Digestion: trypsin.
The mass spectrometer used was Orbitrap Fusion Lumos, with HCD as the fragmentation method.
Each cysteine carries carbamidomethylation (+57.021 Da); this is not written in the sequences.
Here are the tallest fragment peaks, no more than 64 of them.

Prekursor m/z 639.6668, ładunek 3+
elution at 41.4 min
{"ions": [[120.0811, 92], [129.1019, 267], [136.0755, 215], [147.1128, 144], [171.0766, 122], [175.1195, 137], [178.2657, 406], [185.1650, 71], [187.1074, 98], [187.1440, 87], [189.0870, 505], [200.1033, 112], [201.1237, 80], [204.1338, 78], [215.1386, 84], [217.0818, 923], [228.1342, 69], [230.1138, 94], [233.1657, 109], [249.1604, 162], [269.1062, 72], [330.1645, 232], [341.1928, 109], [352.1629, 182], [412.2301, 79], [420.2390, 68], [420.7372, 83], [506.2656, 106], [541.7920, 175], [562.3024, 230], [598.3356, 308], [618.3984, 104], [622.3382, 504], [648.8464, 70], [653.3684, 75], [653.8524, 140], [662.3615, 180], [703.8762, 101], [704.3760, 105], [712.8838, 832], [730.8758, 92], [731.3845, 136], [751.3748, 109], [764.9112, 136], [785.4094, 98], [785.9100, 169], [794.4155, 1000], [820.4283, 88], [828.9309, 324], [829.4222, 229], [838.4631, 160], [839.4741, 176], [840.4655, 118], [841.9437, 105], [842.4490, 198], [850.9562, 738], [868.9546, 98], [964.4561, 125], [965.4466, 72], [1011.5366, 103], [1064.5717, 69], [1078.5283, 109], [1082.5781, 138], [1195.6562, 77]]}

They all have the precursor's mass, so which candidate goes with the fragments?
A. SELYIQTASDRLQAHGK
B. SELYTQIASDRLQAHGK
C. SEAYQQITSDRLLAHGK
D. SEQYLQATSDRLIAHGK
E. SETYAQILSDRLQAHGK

B - SELYTQIASDRLQAHGK. Series b and y, matched ions: 14 for A, 17 for B, 6 for C, 7 for D and 9 for E.

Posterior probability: 0.99
Ion assignments:
m/z 129.1019: y1-H2O
m/z 136.0755: imm Y
m/z 147.1128: y1
m/z 187.1074: y2-NH3
m/z 189.0870: a2
m/z 200.1033: QA internal
m/z 204.1338: y2
m/z 217.0818: b2
m/z 230.1138: TQ internal
m/z 330.1645: b3
m/z 341.1928: y3
m/z 412.2301: y4
m/z 506.2656: y9^2+
m/z 541.7920: y10^2+
m/z 598.3356: y11^2+
m/z 653.3684: y6
m/z 653.8524: y12-NH3^2+
m/z 662.3615: y12^2+
m/z 703.8762: y13-H2O^2+
m/z 704.3760: y13-NH3^2+
m/z 712.8838: y13^2+
m/z 785.4094: y14-H2O^2+
m/z 785.9100: y14-NH3^2+
m/z 794.4155: y14^2+
m/z 841.9437: y15-H2O^2+
m/z 842.4490: y15-NH3^2+
m/z 850.9562: y15^2+
m/z 1011.5366: y9
m/z 1064.5717: y10-H2O
m/z 1082.5781: y10
m/z 1195.6562: y11